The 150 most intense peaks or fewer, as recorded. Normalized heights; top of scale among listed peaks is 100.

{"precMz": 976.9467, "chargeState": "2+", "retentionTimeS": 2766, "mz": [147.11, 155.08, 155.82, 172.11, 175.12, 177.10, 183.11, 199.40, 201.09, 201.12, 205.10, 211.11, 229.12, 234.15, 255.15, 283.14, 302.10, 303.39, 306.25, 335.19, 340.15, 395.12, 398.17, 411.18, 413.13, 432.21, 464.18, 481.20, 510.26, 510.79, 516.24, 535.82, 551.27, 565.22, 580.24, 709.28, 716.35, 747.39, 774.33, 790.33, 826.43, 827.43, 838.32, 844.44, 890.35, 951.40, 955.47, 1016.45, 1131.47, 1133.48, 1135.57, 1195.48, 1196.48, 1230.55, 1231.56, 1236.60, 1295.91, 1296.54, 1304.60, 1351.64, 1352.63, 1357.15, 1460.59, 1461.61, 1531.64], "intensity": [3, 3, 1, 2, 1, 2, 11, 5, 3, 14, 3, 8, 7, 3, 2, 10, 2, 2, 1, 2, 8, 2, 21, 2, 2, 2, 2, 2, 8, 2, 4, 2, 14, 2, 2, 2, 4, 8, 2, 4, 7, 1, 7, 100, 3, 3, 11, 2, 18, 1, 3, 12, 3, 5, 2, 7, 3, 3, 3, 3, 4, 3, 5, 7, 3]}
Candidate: GFDPGQDTYQPPVTDTSK
P(correct): 99%
Could also be: n/a
Modified residues: none
Elemental formula: C85H125N21O32
Theoretical neutral mass: 1951.8800 Da
Mass error: -0.6 ppm
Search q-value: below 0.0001
From protein: Aconitate hydratase, mitochondrial (A0A3Q0KGR3)
Order not fixed by the main ion series: G1-F2, D3-Q6, Y9-Q10, P12-V13, T14-D15
Peak labels:
844.44,y8
398.17,int DPGQ
201.12,int VT
551.27,y5
955.47,y9-NH3
183.11,int VT-H2O
283.14,int PGQ
510.26,int PPVTD
747.39,y7
1236.60,y11
826.43,y8-H2O
205.10,b2
1351.64,y12
1135.57,y10
234.15,y2
155.08,int PG
147.11,y1
432.21,y4-H2O
335.19,y3
177.10,a2
827.43,y8-H2O iso1
Likely co-fragmented peptide: EVEANDVDEIEEEEM[Oxidation]R/2 at m/z 976.41, with y1 175.12, b2 229.12, y4 580.24, y5 709.28, y6 838.32, y7 951.40, y9 1195.48

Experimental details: Origin (species): Schistosoma mansoni. Sample conditions: material: esophageal fragment of adult worm; time: adult, 45 days after mouse infection. For digestion, trypsin was used. The peptides were measured on Q Exactive HF.